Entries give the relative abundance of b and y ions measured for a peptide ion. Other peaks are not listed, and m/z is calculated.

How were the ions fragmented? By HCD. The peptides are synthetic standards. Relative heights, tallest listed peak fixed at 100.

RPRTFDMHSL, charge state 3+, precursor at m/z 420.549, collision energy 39
110.071 = 56 (imm. H)
132.102 = 11 (y1)
205.635 = 2 (b3²⁺)
219.134 = 5 (y2)
254.161 = 2 (b2)
256.159 = 1 (b4²⁺)
329.693 = 3 (b5²⁺)
356.193 = 1 (y3)
387.206 = 100 (b6²⁺)
452.727 = 7 (b7²⁺)
521.256 = 2 (b8²⁺)
564.772 = 1 (b9²⁺)
658.378 = 1 (b5)
773.405 = 2 (b6)
904.446 = 2 (b7)

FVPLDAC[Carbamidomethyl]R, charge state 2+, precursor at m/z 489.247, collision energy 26
175.119 = 1 (y1)
247.144 = 7 (b2)
317.652 = 1 (y5²⁺)
335.150 = 1 (y2)
344.197 = 1 (b3)
366.179 = 100 (y6²⁺)
406.187 = 3 (y3)
415.713 = 1 (y7²⁺)
457.281 = 1 (b4)
521.214 = 16 (y4)
634.298 = 8 (y5)
731.350 = 45 (y6)

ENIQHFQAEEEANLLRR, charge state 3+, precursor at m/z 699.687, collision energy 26
244.093 = 32 (b2)
357.177 = 11 (b3)
371.738 = 8 (y6²⁺)
436.259 = 10 (y7²⁺)
485.235 = 3 (b4)
500.780 = 8 (y8²⁺)
600.820 = 4 (y10²⁺)
622.294 = 8 (b5)
664.849 = 17 (y11²⁺)
738.384 = 48 (y12²⁺)
806.913 = 100 (y13²⁺)
870.942 = 63 (y14²⁺)
927.484 = 17 (y15²⁺)
961.971 = 4 (b16²⁺)

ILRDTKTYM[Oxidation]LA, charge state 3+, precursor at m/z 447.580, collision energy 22
203.139 = 16 (y2)
227.175 = 1 (b2)
249.655 = 1 (b4²⁺)
350.174 = 1 (y3)
364.227 = 1 (b6²⁺)
383.277 = 1 (b3)
414.751 = 1 (b7²⁺)
422.218 = 2 (y7²⁺)
496.282 = 7 (b8²⁺)
498.303 = 12 (b4)
557.782 = 3 (y9²⁺)
569.800 = 100 (b9²⁺)
599.351 = 3 (b5)
614.324 = 8 (y10²⁺)
626.342 = 76 (b10²⁺)
727.446 = 2 (b6)

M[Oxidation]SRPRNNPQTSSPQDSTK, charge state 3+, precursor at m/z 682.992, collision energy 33
147.113 = 41 (y1)
248.160 = 34 (y2)
335.193 = 37 (y3)
450.219 = 22 (y4)
549.267 = 10 (b9²⁺)
643.307 = 10 (b11²⁺)
675.331 = 17 (y6)
686.823 = 80 (b12²⁺)
799.379 = 26 (b14²⁺)
828.900 = 12 (y15²⁺)
849.395 = 14 (y8)
856.892 = 100 (b15²⁺)
900.408 = 22 (b16²⁺)
950.443 = 31 (y9)
950.932 = 31 (b17²⁺)

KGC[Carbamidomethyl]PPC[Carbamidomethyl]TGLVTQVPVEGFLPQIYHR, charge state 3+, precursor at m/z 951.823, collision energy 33
175.119 = 36 (y1)
346.154 = 19 (b3)
475.241 = 12 (y3)
486.225 = 16 (b9²⁺)
535.760 = 15 (b10²⁺)
586.284 = 24 (b11²⁺)
716.384 = 10 (y5)
813.437 = 83 (y6)
858.360 = 16 (b8)
862.429 = 10 (b16²⁺)
926.521 = 20 (y7)
971.444 = 34 (b9)
1070.512 = 23 (b10)
1073.589 = 11 (y8)
1130.611 = 31 (y9)
1259.653 = 21 (y10)
1299.618 = 16 (b12)
1358.722 = 17 (y11)
1398.687 = 19 (b13)
1455.774 = 100 (y12)

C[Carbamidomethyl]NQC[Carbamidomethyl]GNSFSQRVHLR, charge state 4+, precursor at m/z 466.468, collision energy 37
175.119 = 47 (y1)
275.081 = 24 (b2)
288.203 = 14 (y2)
340.719 = 3 (y5²⁺)
403.139 = 25 (b3)
404.749 = 12 (y6²⁺)
425.262 = 12 (y3)
448.265 = 100 (y7²⁺)
521.799 = 53 (y8²⁺)
524.330 = 9 (y4)
565.315 = 43 (y9²⁺)
622.336 = 18 (y10²⁺)
650.847 = 10 (y11²⁺)

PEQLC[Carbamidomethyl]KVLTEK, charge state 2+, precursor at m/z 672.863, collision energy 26
147.113 = 32 (y1)
227.103 = 53 (b2)
276.155 = 30 (y2)
355.161 = 75 (b3)
377.203 = 48 (y3)
428.223 = 2 (b7²⁺)
468.245 = 28 (b4)
490.287 = 32 (y4)
535.289 = 2 (b9²⁺)
559.816 = 100 (y9²⁺)
589.356 = 20 (y5)
599.810 = 21 (b10²⁺)
624.337 = 73 (y10²⁺)
628.276 = 17 (b5)
717.451 = 24 (y6)
756.371 = 16 (b6)
855.439 = 29 (b7)
877.481 = 66 (y7)
968.523 = 35 (b8)
990.565 = 54 (y8)
1069.571 = 19 (b9)
1118.624 = 54 (y9)
1198.614 = 21 (b10)
1247.666 = 12 (y10)

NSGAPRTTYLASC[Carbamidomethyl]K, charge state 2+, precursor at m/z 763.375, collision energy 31
147.113 = 40 (y1)
202.082 = 25 (b2)
259.104 = 24 (b3)
307.143 = 100 (y2)
330.141 = 7 (b4)
394.175 = 83 (y3)
465.213 = 56 (y4)
531.272 = 10 (b10²⁺)
566.791 = 17 (b11²⁺)
578.297 = 19 (y5)
598.808 = 8 (y10²⁺)
662.838 = 19 (y12²⁺)
706.354 = 18 (y13²⁺)
741.360 = 8 (y6)
785.390 = 17 (b8)
943.455 = 6 (y8)
948.453 = 41 (b9)
1061.537 = 55 (b10)
1132.575 = 99 (b11)
1196.609 = 30 (y10)
1219.607 = 66 (b12)
1379.637 = 20 (b13)

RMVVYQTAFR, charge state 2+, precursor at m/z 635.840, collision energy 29
175.119 = 100 (y1)
288.149 = 7 (b2)
486.286 = 21 (b4)
622.331 = 9 (y5)
649.349 = 8 (b5)
777.408 = 28 (b6)
785.394 = 23 (y6)
878.455 = 12 (b7)
884.462 = 25 (y7)
949.492 = 59 (b8)
983.531 = 38 (y8)
1096.561 = 56 (b9)
1114.571 = 99 (y9)